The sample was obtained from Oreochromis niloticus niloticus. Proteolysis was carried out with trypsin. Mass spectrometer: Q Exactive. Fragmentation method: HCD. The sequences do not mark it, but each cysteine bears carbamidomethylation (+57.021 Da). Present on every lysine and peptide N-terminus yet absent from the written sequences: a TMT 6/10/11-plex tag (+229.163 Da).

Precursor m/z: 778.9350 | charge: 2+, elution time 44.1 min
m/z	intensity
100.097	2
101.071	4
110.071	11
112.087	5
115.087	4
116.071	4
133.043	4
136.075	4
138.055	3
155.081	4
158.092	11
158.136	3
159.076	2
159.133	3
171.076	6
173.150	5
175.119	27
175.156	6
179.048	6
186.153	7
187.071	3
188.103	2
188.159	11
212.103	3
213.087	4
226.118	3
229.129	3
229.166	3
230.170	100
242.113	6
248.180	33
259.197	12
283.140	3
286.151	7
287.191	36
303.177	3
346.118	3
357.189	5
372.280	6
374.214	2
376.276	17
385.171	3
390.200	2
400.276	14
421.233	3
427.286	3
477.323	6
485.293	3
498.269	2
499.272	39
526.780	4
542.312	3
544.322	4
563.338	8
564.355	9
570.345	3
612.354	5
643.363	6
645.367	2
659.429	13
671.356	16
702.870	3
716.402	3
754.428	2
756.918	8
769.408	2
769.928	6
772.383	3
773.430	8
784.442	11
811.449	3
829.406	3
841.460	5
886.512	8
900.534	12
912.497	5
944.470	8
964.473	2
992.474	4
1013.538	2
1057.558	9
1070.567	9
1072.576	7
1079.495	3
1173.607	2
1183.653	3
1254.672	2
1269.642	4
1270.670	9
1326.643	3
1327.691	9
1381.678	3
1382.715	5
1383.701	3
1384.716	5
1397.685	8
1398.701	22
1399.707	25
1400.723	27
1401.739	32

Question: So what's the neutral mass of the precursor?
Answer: Computed: 1555.855 Da. Method: (m/z − 1.00728) × 2.

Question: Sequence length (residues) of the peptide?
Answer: The peptide has 15 residues.

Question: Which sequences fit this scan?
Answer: {"GPTGEIGATGLAGAR": "99%"}

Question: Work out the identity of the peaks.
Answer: 112.087: imm. R-NH3, 158.092: y1-NH3, 175.119: y1, 229.129: y2-NH3, 230.170: whole tag, 259.197: a1, 286.151: y3-NH3, 287.191: b1, 303.177: y3, 357.189: y4-NH3, 374.214: y4, 385.171: PTGE internal, 485.293: b3, 499.272: y11-H2O 2+, 542.312: b4, 544.322: y6, 643.363: a5, 645.367: y7, 671.356: b5, 716.402: y8, 769.928: parent-H2O 2+, 773.430: y9, 784.442: b6, 841.460: b7, 886.512: y10, 912.497: b8, 1013.538: b9, 1070.567: b10, 1072.576: y12, 1173.607: y13, 1183.653: b11, 1254.672: b12, 1270.670: y14

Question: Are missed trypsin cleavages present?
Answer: Zero.

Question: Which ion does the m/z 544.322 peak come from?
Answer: It is y6 at m/z 544.322: the last 6 residues (GLAGAR), charge 1+.